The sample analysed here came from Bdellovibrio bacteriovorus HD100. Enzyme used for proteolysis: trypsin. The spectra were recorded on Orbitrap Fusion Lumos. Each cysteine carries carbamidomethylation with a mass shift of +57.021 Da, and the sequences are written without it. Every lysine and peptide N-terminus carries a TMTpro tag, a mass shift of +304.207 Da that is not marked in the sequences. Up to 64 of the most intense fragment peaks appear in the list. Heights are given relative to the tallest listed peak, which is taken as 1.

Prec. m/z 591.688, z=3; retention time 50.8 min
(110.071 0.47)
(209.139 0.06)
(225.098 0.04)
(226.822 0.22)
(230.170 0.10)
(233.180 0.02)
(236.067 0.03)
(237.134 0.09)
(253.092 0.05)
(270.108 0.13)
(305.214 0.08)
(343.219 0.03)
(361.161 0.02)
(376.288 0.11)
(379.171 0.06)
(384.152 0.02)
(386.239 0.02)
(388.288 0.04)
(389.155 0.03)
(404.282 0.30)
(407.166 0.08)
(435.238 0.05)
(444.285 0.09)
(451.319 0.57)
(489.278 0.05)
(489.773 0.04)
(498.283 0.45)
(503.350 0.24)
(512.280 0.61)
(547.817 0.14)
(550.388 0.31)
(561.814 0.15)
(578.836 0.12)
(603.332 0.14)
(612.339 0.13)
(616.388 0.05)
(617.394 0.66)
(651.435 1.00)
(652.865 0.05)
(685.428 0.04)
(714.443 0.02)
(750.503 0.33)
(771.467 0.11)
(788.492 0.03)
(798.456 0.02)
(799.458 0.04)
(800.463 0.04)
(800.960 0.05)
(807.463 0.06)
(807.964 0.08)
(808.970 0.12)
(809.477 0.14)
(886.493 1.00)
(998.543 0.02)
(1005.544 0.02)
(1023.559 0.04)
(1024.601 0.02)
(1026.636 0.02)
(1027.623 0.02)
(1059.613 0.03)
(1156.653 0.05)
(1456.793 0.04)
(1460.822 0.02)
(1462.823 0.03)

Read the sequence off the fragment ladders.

Precursor at m/z 591.688 and 3+, hence neutral mass 1772.042 Da.

Starting from water plus a proton (19.018), the y series reads from the C-terminus:
y1 451.319: +432.301 = K(+304.21)
y2 550.388: +99.069 = V
y3 651.435: +101.047 = T
y4 750.503: +99.068 = V
y 1059.613: +309.110 = residues not identified by this step
y 1156.653: +97.040 = P
Difference between MH+ and the last y ion: 616.40 = possibly R + R, after taking off the terminal +304.21

b fragments, read from the N-terminus, starting with one proton (1.007):
b1 404.282: +403.275 = V with the terminal +304.21
b2 503.350: +99.068 = V
b3 617.394: +114.044 = N
b4 714.443: +97.049 = P
b5 771.467: +57.024 = G
b6 886.493: +115.026 = D
b7 1023.559: +137.066 = H

VVNPGDHVTVK matches; calculated mass 1772.044 Da.

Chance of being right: 99%
Annotated peaks:
Imm-H: 110.07
int HV-28: 209.14
int DH-28: 225.10
int HV: 237.13
int DH: 253.09
int PGD: 270.11
cleaved tag: 305.21
a1: 376.29
int NPGD: 384.15
b1: 404.28
int PGDH: 407.17
y5^2: 444.29
y1: 451.32
b2: 503.35
b7^2: 512.28
y2: 550.39
b8^2: 561.81
y8^2: 578.84
b9-18^2: 603.33
b9^2: 612.34
b3: 617.39
y3: 651.44
b10-18^2: 652.87
b4: 714.44
y4: 750.50
b5: 771.47
b6: 886.49
b7-18: 1005.54
b7: 1023.56
y7: 1059.61
y8: 1156.65